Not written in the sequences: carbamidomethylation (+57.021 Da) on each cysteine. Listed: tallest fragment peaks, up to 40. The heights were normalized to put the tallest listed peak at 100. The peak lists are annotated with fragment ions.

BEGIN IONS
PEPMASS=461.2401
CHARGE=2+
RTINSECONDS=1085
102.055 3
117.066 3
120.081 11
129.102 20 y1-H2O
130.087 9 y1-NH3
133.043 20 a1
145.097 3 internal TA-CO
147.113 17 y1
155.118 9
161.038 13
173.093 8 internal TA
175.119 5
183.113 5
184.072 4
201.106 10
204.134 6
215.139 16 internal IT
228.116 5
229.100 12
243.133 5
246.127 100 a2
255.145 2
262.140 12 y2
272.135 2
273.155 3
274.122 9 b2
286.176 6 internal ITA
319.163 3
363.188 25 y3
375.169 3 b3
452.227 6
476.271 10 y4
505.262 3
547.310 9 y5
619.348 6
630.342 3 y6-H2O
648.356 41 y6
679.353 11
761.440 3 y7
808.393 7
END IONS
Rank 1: CITAITDK
Posterior probability: 99%
Molecular formula: C38H68N10O14S
Theoretical neutral mass: 920.4637 Da
Mass error: +2.1 ppm
Bond coverage: 7 of 7
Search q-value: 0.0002
Precursor neutral mass: 920.466 Da
Residues whose order the peaks leave open: none

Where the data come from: Proteins were proteolysed with trypsin. Setup: Q Exactive HF, HCD.